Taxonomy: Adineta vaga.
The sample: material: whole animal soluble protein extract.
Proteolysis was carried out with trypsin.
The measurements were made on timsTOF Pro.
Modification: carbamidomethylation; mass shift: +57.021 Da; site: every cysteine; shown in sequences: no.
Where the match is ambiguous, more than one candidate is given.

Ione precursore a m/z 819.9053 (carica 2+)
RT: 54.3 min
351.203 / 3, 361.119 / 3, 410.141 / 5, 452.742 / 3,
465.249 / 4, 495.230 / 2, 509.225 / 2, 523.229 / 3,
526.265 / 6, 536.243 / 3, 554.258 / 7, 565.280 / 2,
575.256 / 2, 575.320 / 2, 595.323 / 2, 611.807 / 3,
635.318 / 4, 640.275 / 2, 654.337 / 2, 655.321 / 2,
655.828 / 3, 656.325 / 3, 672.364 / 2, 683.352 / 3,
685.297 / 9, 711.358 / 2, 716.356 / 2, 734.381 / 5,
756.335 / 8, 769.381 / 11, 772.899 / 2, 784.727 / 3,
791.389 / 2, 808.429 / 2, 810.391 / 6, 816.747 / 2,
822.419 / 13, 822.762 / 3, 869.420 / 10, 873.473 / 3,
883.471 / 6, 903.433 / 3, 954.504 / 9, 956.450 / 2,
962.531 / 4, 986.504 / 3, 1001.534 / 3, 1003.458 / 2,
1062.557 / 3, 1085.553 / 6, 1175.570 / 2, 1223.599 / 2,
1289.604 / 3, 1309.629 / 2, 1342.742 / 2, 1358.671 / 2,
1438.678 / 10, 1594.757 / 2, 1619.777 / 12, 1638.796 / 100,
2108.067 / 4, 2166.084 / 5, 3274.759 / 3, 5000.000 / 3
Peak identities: 351.203 = y3+ | 465.249 = y4+ | 526.265 = a5+ | 536.243 = b5-H2O+ | 554.258 = b5+ | 611.807 = y11++ | 655.321 = y12++ | 655.828 = y12++ isotope | 656.325 = y12++ 2nd isotope | 683.352 = y6+ | 685.297 = b6+ | 756.335 = b7+ | 769.381 = y14++ | 869.420 = b8+ | 883.471 = y8+ | 954.504 = y9+ | 956.450 = b9+ | 1085.553 = y10+ | 1309.629 = y12+ | 1438.678 = y13+ | 1638.796 = p+
Candidate peptides:
1. TVESHMAISFANFGK 99%
Mods: none
Calculated monoisotopic mass: 1637.7872 Da
Mass error: +5.4 ppm
Matched intensity: 61%
Bond coverage: 11 of 14
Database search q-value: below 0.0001
Measured neutral mass: 1637.796 Da
Order not fixed by the main ion series: F10-A11, F13-K15